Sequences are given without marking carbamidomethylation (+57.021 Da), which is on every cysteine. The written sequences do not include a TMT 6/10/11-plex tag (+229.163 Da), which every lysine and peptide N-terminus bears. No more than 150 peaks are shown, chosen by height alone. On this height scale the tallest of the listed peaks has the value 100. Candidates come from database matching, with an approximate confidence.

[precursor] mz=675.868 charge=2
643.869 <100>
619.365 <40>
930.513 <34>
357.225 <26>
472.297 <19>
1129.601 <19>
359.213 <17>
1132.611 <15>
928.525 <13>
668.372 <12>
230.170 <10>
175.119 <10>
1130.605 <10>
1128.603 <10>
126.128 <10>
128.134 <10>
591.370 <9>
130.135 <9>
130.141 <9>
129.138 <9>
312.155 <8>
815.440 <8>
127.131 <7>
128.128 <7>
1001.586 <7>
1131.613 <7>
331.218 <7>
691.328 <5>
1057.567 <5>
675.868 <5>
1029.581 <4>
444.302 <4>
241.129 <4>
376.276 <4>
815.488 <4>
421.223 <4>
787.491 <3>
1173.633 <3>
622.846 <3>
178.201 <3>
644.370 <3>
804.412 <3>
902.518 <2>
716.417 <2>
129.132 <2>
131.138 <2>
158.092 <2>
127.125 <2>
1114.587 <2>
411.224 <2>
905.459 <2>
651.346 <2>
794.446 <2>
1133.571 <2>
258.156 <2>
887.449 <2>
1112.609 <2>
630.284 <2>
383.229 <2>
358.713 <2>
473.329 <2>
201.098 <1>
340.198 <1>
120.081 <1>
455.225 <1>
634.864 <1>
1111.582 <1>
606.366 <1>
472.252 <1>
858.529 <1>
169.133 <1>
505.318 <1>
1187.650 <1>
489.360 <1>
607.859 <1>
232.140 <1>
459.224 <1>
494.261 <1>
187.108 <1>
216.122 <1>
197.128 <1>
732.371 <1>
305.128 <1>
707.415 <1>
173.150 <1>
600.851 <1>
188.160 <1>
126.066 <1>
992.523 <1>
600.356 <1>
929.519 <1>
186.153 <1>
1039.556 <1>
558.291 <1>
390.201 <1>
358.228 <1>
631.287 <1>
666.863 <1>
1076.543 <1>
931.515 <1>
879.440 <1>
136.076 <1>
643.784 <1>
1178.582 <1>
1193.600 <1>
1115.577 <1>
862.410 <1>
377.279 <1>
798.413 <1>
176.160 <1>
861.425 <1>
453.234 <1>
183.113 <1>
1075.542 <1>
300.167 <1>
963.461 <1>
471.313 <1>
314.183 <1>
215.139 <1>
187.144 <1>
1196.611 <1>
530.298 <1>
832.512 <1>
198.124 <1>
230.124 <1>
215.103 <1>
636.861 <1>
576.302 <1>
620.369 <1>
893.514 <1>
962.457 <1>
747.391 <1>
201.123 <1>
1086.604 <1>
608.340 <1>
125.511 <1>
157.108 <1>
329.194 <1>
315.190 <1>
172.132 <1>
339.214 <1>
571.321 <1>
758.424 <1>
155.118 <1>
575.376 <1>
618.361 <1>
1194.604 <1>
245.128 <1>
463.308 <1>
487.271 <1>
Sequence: ELFPVDVM[Oxidation]R [0.99]
Molecular formula: C58[13C]4H100N13[15N]O17S
Theoretical neutral mass: 1349.7216 Da
Share of listed intensity explained: 72%
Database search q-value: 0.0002
Protein match: Isobutyryl-CoA dehydrogenase, mitochondrial (Acad8, Q9D7B6)
Measured neutral mass: 1349.721 Da
Residues whose order the peaks leave open: none
Peak annotations: F immonium = 120.08, reporter ion = 126.13, reporter ion = 127.13, reporter ion = 127.13, reporter ion = 128.13, reporter ion = 128.13, reporter ion = 129.13, reporter ion = 129.14, reporter ion = 130.14, reporter ion = 130.14, reporter ion = 131.14, y1-H2O = 157.11, y1-NH3 = 158.09, y1 = 175.12, intact tag = 230.17, y2-CH4SO = 258.16, y2-NH3 = 305.13, PVD internal = 312.16, a1 = 331.22, y3-CH4SO = 357.23, y3-CH4SO 13C = 358.23, b1 = 359.21, PVDV internal = 411.22, y3 = 421.22, a2 = 444.30, FPVD internal = 459.22, y4-CH4SO = 472.25, b2 = 472.30, y5-CH4SO = 571.32, a3 = 591.37, b3 = 619.37, b3 13C = 620.37, precursor-CH4SO^2 = 643.87, precursor-CH4SO^2 13C = 644.37, precursor-H2O^2 = 666.86, y6-CH4SO = 668.37, precursor^2 = 675.87, b4 = 716.42, y6 = 732.37, a5 = 787.49, y7-CH4SO = 815.44, b5 = 815.49, y7-H2O = 861.43, y7-NH3 = 862.41, y7 = 879.44, a6 = 902.52, y8-CH4SO = 928.53, b6 = 930.51, b6 13C = 931.52, y8 = 992.52, a7 = 1001.59, b7 = 1029.58

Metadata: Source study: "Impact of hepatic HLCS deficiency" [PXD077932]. Source species: Mus musculus. Study of how liver-specific loss of the biotin ligase Hlcs, which removes all biotin-dependent carboxylation, changes the liver proteome. Livers of 24 h fasted Hlcs floxed mice injected with eGFP (control) or iCre virus were pooled in one TMT 10-plex set and fractionated into 24 fractions. Experimental condition: run type: fraction series; material: liver; genotype: Hlcs floxed; time: 24 h fasted; tmt mix: eGFP-injected control and iCre-injected Hlcs liver knockout; fraction: 2. Digestion enzyme: trypsin. The spectra come from Orbitrap Fusion Lumos, and fragmentation was by HCD.